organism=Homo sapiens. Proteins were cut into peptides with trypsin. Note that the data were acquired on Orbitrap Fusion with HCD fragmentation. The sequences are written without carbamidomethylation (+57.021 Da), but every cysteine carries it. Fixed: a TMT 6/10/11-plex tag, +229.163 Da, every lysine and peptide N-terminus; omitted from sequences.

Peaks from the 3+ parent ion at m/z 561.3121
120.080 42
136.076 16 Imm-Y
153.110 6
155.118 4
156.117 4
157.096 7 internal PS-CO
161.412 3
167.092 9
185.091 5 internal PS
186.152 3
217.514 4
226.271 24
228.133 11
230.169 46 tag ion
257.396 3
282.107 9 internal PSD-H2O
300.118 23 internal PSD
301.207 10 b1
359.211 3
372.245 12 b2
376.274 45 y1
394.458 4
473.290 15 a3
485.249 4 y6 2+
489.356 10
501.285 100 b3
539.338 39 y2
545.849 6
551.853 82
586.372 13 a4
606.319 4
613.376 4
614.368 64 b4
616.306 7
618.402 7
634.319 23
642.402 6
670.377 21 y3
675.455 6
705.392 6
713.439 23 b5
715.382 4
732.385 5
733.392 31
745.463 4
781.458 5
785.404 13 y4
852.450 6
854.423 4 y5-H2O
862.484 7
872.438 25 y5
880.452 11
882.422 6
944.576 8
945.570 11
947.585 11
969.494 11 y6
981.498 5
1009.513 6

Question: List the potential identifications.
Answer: AAEIVPSDMYK - 99%

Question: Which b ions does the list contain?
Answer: b1, b2, b3, b4 and b5.

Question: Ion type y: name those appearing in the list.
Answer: y1, y2, y3, y4, y5 and y6.